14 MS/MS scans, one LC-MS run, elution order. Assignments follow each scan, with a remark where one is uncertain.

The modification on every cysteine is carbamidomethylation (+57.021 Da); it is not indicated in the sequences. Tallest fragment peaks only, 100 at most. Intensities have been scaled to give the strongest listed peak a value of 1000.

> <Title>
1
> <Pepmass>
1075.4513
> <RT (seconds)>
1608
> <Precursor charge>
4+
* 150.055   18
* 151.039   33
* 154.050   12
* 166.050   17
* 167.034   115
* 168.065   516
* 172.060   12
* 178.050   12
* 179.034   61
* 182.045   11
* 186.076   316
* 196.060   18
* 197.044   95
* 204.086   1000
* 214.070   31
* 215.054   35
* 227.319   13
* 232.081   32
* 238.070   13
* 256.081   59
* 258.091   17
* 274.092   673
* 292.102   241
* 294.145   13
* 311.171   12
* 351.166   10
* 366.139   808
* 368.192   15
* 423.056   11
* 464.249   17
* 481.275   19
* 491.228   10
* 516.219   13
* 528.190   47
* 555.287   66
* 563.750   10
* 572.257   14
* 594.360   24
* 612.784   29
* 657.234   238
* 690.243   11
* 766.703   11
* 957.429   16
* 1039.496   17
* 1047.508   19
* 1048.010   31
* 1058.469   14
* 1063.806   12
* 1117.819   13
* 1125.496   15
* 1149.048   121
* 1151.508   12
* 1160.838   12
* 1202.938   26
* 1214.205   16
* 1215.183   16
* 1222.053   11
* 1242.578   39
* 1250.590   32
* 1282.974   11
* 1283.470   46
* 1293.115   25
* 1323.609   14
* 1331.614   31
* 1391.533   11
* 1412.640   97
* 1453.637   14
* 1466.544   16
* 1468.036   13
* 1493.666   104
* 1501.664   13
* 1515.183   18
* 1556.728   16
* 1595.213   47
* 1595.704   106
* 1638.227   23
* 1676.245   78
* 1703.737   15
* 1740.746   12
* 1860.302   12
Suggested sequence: NPVGLIGAEN[Glycan:HexNAc4Hex5NeuAc2]ATGETDPSHSK [good]
Modified residues: an N-glycan of composition HexNAc4Hex5NeuAc2 on N10; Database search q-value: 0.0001; Precursor neutral mass: 4297.776 Da
Ions assigned:
HexNAc-2H2O oxonium	168.065
HexNAc-H2O oxonium	186.076
HexNAc oxonium	204.086
NeuAc-H2O oxonium	274.092
NeuAc oxonium	292.102
b3-NH3	294.145
b3	311.171
b4-NH3	351.166
HexHexNAc oxonium	366.139
b4	368.192
b5-NH3	464.249
b5	481.275
Hex2HexNAc oxonium	528.190
y5	555.287
b6	594.360
HexHexNAcNeuAc oxonium	657.234
y9	957.429
Y0^2	1047.508
Y0^2 13C	1048.010
y10	1058.469
Y1^2	1149.048
Y2^2	1250.590
Y3^2	1331.614
Y4^2	1412.640
Y5^2	1493.666

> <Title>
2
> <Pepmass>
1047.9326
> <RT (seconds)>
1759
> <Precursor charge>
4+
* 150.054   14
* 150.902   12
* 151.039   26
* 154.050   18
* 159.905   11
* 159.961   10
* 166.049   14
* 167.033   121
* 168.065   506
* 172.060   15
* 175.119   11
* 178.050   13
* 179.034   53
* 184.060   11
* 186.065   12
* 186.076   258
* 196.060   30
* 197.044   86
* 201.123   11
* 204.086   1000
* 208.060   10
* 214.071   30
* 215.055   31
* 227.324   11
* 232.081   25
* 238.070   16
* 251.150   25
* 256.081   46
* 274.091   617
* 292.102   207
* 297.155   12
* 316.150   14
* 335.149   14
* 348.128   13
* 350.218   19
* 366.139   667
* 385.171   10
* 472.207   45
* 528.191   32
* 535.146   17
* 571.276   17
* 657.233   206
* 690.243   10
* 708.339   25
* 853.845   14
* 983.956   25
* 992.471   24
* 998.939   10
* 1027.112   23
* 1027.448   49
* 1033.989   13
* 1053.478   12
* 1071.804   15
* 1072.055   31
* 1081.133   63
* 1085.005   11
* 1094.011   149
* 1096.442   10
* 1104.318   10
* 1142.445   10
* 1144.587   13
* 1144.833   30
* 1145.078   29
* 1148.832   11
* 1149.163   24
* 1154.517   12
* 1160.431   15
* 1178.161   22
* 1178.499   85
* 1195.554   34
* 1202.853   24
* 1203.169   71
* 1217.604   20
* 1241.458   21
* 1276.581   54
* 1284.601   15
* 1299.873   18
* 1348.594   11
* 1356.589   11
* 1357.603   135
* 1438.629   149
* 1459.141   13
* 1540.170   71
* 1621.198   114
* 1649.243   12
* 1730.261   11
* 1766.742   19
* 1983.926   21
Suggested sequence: unknown
Precursor neutral mass: 4187.701 Da

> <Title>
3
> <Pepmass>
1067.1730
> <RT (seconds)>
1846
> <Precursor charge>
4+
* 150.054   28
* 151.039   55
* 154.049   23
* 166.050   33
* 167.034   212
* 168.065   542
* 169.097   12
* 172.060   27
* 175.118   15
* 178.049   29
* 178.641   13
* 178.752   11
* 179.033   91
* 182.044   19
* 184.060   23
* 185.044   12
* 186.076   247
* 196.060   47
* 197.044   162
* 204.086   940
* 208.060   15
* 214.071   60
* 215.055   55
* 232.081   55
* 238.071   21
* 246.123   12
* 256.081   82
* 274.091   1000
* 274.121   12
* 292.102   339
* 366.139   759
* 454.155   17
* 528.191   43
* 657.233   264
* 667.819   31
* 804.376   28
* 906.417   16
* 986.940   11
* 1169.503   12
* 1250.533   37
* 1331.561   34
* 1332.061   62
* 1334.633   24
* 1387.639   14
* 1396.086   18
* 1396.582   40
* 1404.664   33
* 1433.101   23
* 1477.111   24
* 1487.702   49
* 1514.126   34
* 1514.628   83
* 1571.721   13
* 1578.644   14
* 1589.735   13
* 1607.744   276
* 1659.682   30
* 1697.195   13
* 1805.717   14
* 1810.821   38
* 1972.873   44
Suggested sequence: no confident match
Precursor neutral mass: 4264.663 Da

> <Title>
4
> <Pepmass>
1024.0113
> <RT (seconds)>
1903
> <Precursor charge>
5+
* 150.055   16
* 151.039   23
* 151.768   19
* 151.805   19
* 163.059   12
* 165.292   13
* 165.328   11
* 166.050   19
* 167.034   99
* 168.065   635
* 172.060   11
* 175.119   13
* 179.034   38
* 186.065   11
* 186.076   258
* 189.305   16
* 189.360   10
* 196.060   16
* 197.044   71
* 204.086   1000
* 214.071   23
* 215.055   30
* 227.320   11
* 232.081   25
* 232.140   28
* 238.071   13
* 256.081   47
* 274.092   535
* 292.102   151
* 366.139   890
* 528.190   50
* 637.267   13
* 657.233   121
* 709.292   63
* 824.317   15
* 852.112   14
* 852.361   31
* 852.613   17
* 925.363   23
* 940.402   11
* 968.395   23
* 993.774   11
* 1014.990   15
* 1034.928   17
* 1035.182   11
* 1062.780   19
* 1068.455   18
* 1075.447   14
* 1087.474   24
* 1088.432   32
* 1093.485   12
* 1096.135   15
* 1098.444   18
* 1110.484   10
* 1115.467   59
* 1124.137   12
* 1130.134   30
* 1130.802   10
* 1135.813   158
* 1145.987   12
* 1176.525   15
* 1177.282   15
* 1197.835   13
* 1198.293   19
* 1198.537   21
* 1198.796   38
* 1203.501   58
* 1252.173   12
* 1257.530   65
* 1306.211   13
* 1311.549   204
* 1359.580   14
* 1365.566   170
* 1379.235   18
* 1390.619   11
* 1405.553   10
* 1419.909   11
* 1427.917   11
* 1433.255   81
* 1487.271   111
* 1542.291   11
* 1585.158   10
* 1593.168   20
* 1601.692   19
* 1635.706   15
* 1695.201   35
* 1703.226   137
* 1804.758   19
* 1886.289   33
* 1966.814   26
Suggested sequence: GGNSNGALCHFPFLYNNHN[Glycan:HexNAc4Hex5NeuAc1]YTDCTSEGR [good]
Modified residues: an N-glycan of composition HexNAc4Hex5NeuAc1 on N19; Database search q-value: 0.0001; Precursor neutral mass: 5115.020 Da
Ions assigned:
HexNAc-2H2O oxonium	168.065
y1	175.119
HexNAc-H2O oxonium	186.076
HexNAc oxonium	204.086
y2	232.140
NeuAc-H2O oxonium	274.092
NeuAc oxonium	292.102
HexHexNAc oxonium	366.139
Hex2HexNAc oxonium	528.190
HexHexNAcNeuAc oxonium	657.233
y6	709.292
y7	824.317
Y1^4	852.112
Y1^4 13C	852.361
Y1^4 13C2	852.613
y8	925.363
a10	940.402
b10	968.395
a11	1087.474
y9	1088.432
b11-NH3	1098.444
b11	1115.467
Y1^3	1135.813
Y2^3	1203.501
y20-H2O^2	1257.530
Y4^3	1311.549
b13	1359.580
Y5^3	1365.566
Y0^2	1601.692
Y1^2	1703.226
Y2^2	1804.758
Y4^2	1966.814

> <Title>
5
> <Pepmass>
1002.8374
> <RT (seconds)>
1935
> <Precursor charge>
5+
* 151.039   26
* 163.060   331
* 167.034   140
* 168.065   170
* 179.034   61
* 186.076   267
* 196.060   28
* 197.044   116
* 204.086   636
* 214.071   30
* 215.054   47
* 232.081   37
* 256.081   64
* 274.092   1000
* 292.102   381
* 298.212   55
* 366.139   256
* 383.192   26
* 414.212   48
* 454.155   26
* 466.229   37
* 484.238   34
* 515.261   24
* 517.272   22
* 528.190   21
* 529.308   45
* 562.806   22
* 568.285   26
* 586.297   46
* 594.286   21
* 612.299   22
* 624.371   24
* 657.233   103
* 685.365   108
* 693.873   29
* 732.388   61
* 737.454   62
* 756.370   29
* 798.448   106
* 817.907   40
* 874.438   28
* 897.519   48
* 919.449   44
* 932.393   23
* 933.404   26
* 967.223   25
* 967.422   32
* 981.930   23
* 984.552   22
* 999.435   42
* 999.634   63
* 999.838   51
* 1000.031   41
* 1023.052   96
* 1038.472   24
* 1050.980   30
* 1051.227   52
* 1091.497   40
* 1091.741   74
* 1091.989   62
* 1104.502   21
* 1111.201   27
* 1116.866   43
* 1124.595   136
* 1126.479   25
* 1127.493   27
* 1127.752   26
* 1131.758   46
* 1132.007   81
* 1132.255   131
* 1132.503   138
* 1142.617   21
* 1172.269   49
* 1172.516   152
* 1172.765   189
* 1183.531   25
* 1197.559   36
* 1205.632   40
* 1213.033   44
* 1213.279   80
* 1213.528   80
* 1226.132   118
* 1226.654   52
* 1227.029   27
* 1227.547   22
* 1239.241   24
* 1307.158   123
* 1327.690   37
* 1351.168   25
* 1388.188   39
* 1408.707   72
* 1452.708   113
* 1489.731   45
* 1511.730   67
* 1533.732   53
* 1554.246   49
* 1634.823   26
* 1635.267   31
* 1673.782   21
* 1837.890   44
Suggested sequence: not identified
Precursor neutral mass: 5009.151 Da

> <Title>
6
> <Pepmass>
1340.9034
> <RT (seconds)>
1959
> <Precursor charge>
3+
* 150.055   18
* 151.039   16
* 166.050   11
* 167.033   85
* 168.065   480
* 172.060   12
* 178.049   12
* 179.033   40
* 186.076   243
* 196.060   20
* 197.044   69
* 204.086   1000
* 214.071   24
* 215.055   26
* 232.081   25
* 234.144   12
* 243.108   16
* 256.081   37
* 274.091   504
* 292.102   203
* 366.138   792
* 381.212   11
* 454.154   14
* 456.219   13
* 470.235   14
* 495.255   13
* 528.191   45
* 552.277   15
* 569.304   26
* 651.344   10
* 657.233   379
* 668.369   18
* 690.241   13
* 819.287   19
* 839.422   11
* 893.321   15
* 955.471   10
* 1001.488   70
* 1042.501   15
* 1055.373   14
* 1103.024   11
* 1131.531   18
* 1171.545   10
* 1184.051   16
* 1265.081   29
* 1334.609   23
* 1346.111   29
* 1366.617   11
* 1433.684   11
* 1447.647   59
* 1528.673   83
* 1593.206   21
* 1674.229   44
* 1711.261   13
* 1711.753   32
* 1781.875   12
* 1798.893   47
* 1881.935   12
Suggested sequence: VNQNLVYESGSLNFSK with an N-glycan of about 2222 Da, composition not settled [good]
Precursor neutral mass: 4019.688 Da
Ions assigned:
HexNAc-2H2O oxonium	168.065
HexNAc-H2O oxonium	186.076
HexNAc oxonium	204.086
y2	234.144
int. NQ	243.108
NeuAc-H2O oxonium	274.091
NeuAc oxonium	292.102
HexHexNAc oxonium	366.138
y3	381.212
b4	456.219
int. NQNL	470.235
y4	495.255
Hex2HexNAc oxonium	528.191
b5-NH3	552.277
b5	569.304
b6-NH3	651.344
HexHexNAcNeuAc oxonium	657.233
b6	668.369
y8	839.422
Y1^2	1001.488
Y2^2	1103.024
y10	1131.531
Y3^2	1184.051
Y4^2	1265.081
Y5^2	1346.111
Y0	1798.893

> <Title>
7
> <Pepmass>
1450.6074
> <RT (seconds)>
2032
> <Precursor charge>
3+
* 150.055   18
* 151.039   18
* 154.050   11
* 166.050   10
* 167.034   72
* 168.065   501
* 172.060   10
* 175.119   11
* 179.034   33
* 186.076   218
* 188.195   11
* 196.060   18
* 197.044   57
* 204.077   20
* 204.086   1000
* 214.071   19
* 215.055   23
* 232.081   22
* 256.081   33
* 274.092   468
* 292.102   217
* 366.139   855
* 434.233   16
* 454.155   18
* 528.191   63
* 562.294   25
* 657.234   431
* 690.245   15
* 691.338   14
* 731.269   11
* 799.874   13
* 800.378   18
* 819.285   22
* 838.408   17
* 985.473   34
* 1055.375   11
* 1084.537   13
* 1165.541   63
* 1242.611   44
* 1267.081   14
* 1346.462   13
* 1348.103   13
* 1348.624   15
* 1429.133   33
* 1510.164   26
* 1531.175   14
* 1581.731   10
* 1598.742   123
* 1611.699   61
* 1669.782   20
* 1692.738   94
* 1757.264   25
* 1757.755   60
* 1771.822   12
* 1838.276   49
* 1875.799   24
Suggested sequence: ENLTAPGSDSAVFFEQGTTR with an N-glycan of about 2223 Da, composition not settled [good]
Precursor neutral mass: 4348.800 Da
Ions assigned:
HexNAc-2H2O oxonium	168.065
y1	175.119
HexNAc-H2O oxonium	186.076
HexNAc oxonium	204.086
HexHexNAc oxonium	366.139
y4	434.233
Hex2HexNAc oxonium	528.191
y5	562.294
y6	691.338
y15^2	799.874
y15^2 13C	800.378
y7	838.408
y8	985.473
y9	1084.537
Y1^2	1165.541
y11	1242.611
Y2^2	1267.081
Y3^2	1348.103
Y4^2	1429.133
Y5^2	1510.164
y15	1598.742
y16	1669.782

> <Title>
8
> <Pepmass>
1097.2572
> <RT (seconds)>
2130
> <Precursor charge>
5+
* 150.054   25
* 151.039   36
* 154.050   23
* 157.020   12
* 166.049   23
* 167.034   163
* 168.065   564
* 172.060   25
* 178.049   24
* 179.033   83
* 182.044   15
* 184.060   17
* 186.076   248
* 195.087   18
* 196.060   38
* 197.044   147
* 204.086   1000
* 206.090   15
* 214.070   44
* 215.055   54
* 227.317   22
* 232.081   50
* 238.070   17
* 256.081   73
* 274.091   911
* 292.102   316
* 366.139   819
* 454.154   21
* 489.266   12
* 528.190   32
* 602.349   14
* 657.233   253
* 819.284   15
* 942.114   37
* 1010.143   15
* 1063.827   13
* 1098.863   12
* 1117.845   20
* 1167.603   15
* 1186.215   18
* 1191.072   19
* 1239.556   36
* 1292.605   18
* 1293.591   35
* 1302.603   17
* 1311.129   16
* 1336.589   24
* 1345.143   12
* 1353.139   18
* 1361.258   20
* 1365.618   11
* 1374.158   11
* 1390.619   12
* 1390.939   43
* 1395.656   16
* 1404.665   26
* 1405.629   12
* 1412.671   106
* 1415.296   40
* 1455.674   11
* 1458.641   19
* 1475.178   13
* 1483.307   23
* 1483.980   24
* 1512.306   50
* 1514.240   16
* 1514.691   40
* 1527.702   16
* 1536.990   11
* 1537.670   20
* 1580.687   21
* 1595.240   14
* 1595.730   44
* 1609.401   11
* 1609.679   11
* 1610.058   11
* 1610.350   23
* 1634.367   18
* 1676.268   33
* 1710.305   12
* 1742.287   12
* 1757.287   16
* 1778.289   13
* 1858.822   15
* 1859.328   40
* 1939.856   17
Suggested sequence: not identified
Precursor neutral mass: 5481.250 Da

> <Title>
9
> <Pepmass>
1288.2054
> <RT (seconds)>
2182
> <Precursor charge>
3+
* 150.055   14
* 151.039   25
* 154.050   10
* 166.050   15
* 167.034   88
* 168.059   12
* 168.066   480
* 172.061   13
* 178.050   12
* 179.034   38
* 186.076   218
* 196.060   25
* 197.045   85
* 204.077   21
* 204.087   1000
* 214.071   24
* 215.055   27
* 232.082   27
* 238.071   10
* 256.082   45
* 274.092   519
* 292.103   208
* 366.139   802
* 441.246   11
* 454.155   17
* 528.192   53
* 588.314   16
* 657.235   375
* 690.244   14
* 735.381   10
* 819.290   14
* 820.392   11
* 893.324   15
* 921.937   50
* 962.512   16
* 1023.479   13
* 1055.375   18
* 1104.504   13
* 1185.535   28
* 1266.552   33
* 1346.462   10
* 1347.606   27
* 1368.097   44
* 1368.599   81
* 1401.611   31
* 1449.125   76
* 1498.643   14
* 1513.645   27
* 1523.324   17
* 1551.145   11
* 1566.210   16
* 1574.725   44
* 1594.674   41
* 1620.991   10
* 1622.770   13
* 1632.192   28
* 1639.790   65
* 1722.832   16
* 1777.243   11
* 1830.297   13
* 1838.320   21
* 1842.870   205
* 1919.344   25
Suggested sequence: AGLQAFFQVQECNK carrying about 2223 Da of N-glycan of unsettled composition [good]
Precursor neutral mass: 3861.594 Da
Ions assigned:
HexNAc-2H2O oxonium	168.066
HexNAc-H2O oxonium	186.076
HexNAc oxonium	204.087
HexHexNAc oxonium	366.139
b5	441.246
Hex2HexNAc oxonium	528.192
b6	588.314
b7	735.381
Y0^2	820.392
Y1^2	921.937
b9	962.512
Y2^2	1023.479
Y3^2	1104.504
Y4^2	1185.535
Y5^2	1266.552
Y0	1639.790
Y1	1842.870

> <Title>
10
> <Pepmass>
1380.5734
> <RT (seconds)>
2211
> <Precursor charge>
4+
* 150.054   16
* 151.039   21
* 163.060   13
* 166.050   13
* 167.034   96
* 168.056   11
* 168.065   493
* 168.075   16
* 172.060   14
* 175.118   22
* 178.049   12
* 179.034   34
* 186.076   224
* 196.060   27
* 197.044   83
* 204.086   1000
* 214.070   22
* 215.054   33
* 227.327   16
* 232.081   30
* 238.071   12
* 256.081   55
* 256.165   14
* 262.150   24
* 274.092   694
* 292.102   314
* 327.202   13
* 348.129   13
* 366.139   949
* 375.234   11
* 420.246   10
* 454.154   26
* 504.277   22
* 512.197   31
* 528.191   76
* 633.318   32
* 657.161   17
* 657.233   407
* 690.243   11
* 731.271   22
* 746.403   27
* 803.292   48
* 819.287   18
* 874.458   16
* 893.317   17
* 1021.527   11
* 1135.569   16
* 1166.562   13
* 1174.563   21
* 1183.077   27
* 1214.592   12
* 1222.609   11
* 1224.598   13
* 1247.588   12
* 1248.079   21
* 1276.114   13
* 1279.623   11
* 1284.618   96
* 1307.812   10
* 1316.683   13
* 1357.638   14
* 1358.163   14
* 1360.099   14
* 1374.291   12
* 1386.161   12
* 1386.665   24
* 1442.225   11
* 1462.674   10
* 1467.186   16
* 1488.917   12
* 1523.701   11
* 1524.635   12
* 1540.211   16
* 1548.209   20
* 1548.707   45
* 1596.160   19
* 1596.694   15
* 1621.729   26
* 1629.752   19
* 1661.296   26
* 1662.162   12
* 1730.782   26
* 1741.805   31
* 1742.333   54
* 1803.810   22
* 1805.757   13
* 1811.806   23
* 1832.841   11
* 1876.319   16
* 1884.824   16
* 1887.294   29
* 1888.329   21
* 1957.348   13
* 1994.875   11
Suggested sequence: AALAAFNAQNNGSNFQLEEISR, glycosylated (about 3153 Da of glycan, composition uncertain), taking the precursor as the M+1 isotope peak [good]
Precursor neutral mass: 5518.264 Da
Ions assigned:
HexNAc-2H2O oxonium	168.065
y1	175.118
HexNAc-H2O oxonium	186.076
HexNAc oxonium	204.086
b3	256.165
y2	262.150
NeuAc-H2O oxonium	274.092
NeuAc oxonium	292.102
b4	327.202
HexHexNAc oxonium	366.139
y3	375.234
y4	504.277
HexHexNAcFuc oxonium	512.197
Hex2HexNAc oxonium	528.191
y5	633.318
HexHexNAcNeuAc oxonium	657.233
y6	746.403
y7	874.458
y8	1021.527
y9	1135.569
Y0^2	1183.077
y10	1222.609
y11	1279.623
Y1^2	1284.618
Y1+Fuc^2	1357.638
Y2^2	1386.161
Y2^2 13C	1386.665
Y3^2	1467.186
Y4^2	1548.209
Y4^2 13C	1548.707
y16-NH3	1803.810

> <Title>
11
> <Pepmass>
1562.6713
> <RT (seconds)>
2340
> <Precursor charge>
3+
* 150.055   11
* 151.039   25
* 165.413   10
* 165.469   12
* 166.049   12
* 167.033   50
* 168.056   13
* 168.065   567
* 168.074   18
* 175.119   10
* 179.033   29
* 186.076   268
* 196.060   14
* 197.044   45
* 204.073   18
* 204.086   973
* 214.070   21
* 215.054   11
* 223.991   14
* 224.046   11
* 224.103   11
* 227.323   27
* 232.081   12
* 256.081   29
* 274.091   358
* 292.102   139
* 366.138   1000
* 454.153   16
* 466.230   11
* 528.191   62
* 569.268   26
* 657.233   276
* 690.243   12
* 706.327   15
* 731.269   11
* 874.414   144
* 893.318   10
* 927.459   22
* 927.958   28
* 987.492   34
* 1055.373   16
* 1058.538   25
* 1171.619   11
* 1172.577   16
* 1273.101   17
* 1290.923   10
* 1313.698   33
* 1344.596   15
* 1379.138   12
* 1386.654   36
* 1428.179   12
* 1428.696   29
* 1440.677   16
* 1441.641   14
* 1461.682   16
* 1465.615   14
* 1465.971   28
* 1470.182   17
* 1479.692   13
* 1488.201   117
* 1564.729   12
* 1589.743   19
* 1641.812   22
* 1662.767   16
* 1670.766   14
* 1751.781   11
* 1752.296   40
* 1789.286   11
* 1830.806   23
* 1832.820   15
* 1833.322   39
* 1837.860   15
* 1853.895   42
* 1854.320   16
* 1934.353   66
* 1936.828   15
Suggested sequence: N[Glycan:HexNAc4Hex5NeuAc1]ISDGFDGIPDNVDAALALPAHSYSGR [good]
Modified residues: an N-glycan of composition HexNAc4Hex5NeuAc1 on N1; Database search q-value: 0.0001; Precursor neutral mass: 4684.992 Da
Ions assigned:
HexNAc-2H2O oxonium	168.065
y1	175.119
HexNAc-H2O oxonium	186.076
HexNAc oxonium	204.086
NeuAc-H2O oxonium	274.091
NeuAc oxonium	292.102
HexHexNAc oxonium	366.138
Hex2HexNAc oxonium	528.191
y5	569.268
HexHexNAcNeuAc oxonium	657.233
y6	706.327
y8	874.414
y18^2	927.459
y18^2 13C	927.958
y9	987.492
y10	1058.538
y11	1171.619
y25^2	1273.101
y13	1313.698
b13	1344.596
Y0^2	1386.654
y14	1428.696
b14-H2O	1441.641
Y1^2	1488.201
Y2^2	1589.743
y16	1641.812
Y3^2	1670.766
Y4^2	1751.781
Y4^2 13C	1752.296
Y5^2	1832.820
Y5^2 13C	1833.322
y18	1853.895

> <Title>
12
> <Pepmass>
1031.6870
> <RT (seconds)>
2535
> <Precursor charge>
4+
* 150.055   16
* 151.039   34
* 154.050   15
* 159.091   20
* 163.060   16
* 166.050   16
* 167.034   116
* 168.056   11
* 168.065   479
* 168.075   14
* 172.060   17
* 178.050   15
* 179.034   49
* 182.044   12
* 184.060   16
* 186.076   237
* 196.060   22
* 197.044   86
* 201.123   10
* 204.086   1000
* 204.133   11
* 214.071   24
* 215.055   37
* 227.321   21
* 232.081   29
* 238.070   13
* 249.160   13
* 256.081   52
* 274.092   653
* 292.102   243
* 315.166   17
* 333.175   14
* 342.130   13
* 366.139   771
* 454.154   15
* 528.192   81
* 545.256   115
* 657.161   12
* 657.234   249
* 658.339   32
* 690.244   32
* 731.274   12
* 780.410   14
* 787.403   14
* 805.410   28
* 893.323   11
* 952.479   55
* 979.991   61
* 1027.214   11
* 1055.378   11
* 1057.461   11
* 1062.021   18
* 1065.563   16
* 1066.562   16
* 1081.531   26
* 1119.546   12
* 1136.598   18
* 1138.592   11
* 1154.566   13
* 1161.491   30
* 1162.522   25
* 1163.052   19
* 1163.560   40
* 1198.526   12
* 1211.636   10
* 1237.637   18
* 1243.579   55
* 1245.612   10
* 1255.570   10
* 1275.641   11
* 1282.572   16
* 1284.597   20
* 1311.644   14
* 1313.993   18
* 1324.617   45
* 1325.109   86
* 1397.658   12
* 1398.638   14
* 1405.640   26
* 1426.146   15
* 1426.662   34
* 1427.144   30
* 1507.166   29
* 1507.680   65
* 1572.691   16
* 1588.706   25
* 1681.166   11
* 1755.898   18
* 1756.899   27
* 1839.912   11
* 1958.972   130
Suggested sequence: YLGN[Glycan:HexNAc4Hex6NeuAc2]ATAIFFLPDEGK selected as M+1 [good]
Modified residues: an N-glycan of composition HexNAc4Hex6NeuAc2 on N4; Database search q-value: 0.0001; Precursor neutral mass: 4122.719 Da (M+1 peak)
Ions assigned:
HexNAc-2H2O oxonium	168.065
HexNAc-H2O oxonium	186.076
HexNAc oxonium	204.086
y2	204.133
a2	249.160
NeuAc-H2O oxonium	274.092
NeuAc oxonium	292.102
y3-H2O	315.166
y3	333.175
int. PDE	342.130
HexHexNAc oxonium	366.139
Hex2HexNAc oxonium	528.192
y5	545.256
HexHexNAcNeuAc oxonium	657.234
y6	658.339
b8-NH3	787.403
y7	805.410
y8	952.479
Y1^2	979.991
y9	1065.563
y9 13C	1066.562
b10-NH3	1081.531
y10	1136.598
b11	1211.636
y11	1237.637
Y4^2	1243.579
Y5^2	1324.617
Y5^2 13C	1325.109
Y0	1755.898
Y0 13C	1756.899
Y1	1958.972

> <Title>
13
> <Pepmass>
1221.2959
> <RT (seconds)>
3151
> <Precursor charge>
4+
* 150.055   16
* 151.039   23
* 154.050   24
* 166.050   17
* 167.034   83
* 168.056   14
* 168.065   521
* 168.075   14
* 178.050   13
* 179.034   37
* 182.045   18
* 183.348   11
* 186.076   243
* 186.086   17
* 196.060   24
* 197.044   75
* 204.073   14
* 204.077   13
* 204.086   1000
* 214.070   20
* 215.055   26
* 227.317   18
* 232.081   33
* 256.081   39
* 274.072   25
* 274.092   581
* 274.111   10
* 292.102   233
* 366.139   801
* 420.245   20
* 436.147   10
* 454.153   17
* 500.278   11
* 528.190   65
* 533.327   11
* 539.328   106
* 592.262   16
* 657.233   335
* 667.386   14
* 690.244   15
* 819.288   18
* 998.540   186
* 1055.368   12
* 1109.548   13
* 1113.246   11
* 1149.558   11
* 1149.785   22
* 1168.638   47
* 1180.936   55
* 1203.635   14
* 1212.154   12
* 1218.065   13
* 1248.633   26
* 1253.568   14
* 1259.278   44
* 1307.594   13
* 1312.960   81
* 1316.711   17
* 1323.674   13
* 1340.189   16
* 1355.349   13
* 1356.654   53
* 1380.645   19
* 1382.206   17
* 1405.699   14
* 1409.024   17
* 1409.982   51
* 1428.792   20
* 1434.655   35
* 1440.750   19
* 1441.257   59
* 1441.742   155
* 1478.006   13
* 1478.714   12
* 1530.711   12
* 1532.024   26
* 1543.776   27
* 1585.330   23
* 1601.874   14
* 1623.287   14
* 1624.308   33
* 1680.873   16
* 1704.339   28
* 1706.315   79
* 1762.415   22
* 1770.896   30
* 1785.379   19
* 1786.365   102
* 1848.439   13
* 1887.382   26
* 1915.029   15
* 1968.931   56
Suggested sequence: GMN[Glycan:HexNAc4Hex5NeuAc2]LTVFGGTVTAFLGIPYAQPPLGR [good]
Modified residues: an N-glycan of composition HexNAc4Hex5NeuAc2 on N3; Precursor neutral mass: 4881.154 Da
Ions assigned:
HexNAc-2H2O oxonium	168.065
HexNAc-H2O oxonium	186.076
HexNAc oxonium	204.086
NeuAc-H2O oxonium	274.092
NeuAc oxonium	292.102
HexHexNAc oxonium	366.139
Hex2HexNAc oxonium	528.190
y5	539.328
HexHexNAcNeuAc oxonium	657.233
y6	667.386
y9	998.540
y11	1168.638
y13	1428.792
Y1^2	1440.750
Y1^2 13C	1441.257
Y4^2	1704.339
Y5^2	1785.379
y19	1915.029

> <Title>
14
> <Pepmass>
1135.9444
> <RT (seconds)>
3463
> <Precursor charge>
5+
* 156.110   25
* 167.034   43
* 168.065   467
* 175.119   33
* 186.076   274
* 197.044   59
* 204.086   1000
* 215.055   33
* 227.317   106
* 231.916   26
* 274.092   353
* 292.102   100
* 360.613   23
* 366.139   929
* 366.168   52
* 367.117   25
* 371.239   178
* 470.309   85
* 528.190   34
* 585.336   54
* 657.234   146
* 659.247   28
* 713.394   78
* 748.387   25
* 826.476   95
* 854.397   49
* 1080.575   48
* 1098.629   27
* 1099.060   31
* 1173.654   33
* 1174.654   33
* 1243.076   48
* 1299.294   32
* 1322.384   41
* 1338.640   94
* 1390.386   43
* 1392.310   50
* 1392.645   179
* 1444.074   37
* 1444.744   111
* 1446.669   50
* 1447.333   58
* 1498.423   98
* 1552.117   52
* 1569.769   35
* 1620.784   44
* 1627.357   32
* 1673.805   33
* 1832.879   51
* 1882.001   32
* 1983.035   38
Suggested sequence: TEVSSNHVLIYLDKVSN[Glycan:HexNAc4Hex5NeuAc1]QTLSLFFTVLQDVPVR [good]
Modified residues: an N-glycan of composition HexNAc4Hex5NeuAc1 on N17; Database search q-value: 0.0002; Precursor neutral mass: 5674.686 Da
Ions assigned:
HexNAc-2H2O oxonium	168.065
y1	175.119
HexNAc-H2O oxonium	186.076
HexNAc oxonium	204.086
NeuAc-H2O oxonium	274.092
NeuAc oxonium	292.102
HexHexNAc oxonium	366.139
y3	371.239
y4	470.309
Hex2HexNAc oxonium	528.190
y5	585.336
HexHexNAcNeuAc oxonium	657.234
y6	713.394
y7	826.476
b8	854.397
b10	1080.575
y10	1173.654
y10 13C	1174.654
Y3^3	1444.074
Y5^3	1552.117
Y1^2	1983.035

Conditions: The sample: material: plasma. Digest: trypsin. Note that fragmentation was by HCD.